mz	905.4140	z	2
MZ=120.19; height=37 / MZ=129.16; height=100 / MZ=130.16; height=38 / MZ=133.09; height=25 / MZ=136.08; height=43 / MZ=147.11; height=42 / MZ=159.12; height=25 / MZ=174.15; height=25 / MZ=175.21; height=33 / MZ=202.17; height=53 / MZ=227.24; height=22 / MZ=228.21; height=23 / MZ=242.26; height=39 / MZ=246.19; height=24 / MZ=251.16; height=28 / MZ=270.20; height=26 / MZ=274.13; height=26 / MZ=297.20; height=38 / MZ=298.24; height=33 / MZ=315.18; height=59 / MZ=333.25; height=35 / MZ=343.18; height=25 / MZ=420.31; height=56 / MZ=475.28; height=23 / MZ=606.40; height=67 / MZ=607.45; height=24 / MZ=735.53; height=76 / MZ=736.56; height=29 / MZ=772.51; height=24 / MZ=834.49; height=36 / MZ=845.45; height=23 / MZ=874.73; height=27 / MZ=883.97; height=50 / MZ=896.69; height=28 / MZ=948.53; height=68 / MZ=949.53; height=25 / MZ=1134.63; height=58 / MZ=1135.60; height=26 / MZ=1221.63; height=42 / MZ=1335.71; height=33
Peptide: NSLC[+57.0215]NSWNVEWSSVK (confidence 99%)
Mods: carbamidomethylation on C4; Calculated mass: 1808.8152 Da; Precursor error: -1.0 ppm; Bonds covered: 13 of 14; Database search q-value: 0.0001; Protein match: NTR domain-containing protein (A0A913WY47); Precursor neutral mass: 1808.813 Da; Residues whose order the peaks leave open: N1-S2
Explained peaks: y1-H2O 129.16, y6 735.53, y8 948.53, y5 606.40, b3 315.18, y9 1134.63, y4 420.31, b2 202.17, y1 147.11, y10 1221.63, b3-H2O 297.20, y7 834.49, y3 333.25, y11 1335.71, y6+i 736.56, p-H2O(2+) 896.69, y9+i 1135.60, a2 174.15, Imm-W 159.12, y8+i 949.53, y5+i 607.45, y2 246.19, b4 475.28, y2-H2O 228.21, b7-NH3 845.45

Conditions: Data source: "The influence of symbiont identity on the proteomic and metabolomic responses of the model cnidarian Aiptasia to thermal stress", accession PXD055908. The material is from Exaiptasia diaphana. Sample conditions: material: host tissue fraction (symbionts removed). Digestion: trypsin. Data were collected with HCD fragmentation on Orbitrap Fusion Lumos. Low-resolution MS/MS; allow 0.5 m/z on fragment masses.